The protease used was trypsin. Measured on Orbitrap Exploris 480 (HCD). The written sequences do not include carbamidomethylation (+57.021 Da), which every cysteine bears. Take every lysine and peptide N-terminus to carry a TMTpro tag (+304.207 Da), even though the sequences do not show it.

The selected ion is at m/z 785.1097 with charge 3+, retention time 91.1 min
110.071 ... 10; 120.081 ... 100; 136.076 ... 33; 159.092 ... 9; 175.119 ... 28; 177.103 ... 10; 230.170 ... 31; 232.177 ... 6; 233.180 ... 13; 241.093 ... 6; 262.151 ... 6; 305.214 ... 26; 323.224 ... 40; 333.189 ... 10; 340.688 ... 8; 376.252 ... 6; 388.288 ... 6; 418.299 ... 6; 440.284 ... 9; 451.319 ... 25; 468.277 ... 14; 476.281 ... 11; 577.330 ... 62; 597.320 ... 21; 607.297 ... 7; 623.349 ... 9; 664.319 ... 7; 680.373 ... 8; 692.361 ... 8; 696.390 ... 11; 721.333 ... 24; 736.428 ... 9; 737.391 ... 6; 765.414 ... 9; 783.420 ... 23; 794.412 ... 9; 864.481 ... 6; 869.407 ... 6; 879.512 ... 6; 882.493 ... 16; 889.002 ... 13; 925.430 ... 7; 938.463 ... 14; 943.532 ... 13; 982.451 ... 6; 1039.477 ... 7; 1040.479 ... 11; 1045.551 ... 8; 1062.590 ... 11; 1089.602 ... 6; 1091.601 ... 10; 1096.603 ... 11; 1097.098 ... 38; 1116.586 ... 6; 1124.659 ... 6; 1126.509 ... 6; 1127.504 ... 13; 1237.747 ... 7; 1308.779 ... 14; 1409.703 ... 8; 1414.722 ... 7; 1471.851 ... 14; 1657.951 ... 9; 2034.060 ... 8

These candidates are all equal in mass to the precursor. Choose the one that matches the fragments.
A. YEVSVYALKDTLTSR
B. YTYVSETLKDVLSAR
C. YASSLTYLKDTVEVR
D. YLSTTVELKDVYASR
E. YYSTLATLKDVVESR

Choice A, YEVSVYALKDTLTSR. Matched ions (b and y): 20 for A, 4 for B, 4 for C, 5 for D and 4 for E.

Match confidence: very strong
Peak identities: 136.076 -> Y immonium, 175.119 -> y1, 262.151 -> y2, 305.214 -> whole tag, 440.284 -> a1, 468.277 -> b1, 476.281 -> y4, 577.330 -> y5, 597.320 -> b2, 692.361 -> y6, 696.390 -> b3, 736.428 -> y10²⁺, 765.414 -> b4-H2O, 783.420 -> b4, 864.481 -> b5-H2O, 882.493 -> b5, 889.002 -> b10²⁺, 943.532 -> y14²⁺, 1045.551 -> b6, 1116.586 -> b7, 1124.659 -> y7, 1237.747 -> y8, 1308.779 -> y9, 1471.851 -> y10, 1657.951 -> y12